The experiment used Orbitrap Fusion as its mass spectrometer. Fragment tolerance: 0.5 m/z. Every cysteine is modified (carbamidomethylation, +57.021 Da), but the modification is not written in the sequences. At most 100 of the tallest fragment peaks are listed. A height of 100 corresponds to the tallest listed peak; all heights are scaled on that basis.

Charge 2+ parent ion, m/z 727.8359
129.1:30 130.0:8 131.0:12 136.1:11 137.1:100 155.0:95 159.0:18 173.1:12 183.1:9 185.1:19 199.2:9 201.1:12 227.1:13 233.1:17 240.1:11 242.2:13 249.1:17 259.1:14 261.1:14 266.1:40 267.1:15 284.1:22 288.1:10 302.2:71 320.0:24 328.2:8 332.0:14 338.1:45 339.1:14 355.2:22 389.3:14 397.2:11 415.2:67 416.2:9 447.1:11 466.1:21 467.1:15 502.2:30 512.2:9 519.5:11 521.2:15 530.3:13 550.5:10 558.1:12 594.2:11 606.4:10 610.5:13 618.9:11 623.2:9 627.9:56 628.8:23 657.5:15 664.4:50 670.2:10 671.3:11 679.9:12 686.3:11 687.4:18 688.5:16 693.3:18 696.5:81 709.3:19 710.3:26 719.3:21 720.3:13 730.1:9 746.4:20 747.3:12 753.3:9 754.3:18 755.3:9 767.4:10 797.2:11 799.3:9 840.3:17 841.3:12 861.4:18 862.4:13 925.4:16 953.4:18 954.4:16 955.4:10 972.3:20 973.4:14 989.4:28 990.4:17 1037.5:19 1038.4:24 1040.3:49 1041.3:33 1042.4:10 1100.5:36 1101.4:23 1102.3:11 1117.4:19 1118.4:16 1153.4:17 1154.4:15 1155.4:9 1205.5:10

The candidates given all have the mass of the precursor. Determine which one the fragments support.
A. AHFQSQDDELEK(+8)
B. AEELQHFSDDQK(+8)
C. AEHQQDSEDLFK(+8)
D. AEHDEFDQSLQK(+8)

Answer: C, AEHQQDSEDLFK(+8).

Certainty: 99%
Interpreted peaks: 155.0 (y1), 302.2 (y2), 415.2 (y3), 530.3 (y4), 746.4 (y6), 861.4 (y7), 989.4 (y8), 1117.4 (y9), 627.9 (y10^2), 201.1 (b2), 338.1 (b3), 466.1 (b4), 594.2 (b5), 709.3 (b6), 925.4 (b8), 1040.3 (b9), 1153.4 (b10), 137.1 (y1-18), 284.1 (y2-18), 397.2 (y3-18), 1100.5 (y9-17), 183.1 (b2-18), 320.0 (b3-18), 173.1 (a2), 416.2 (y3 isotope), 747.3 (y6 isotope), 862.4 (y7 isotope), 990.4 (y8 isotope), 1041.3 (b9 isotope), 1101.4 (y9-17 isotope), 1118.4 (y9 isotope), 1154.4 (b10 isotope)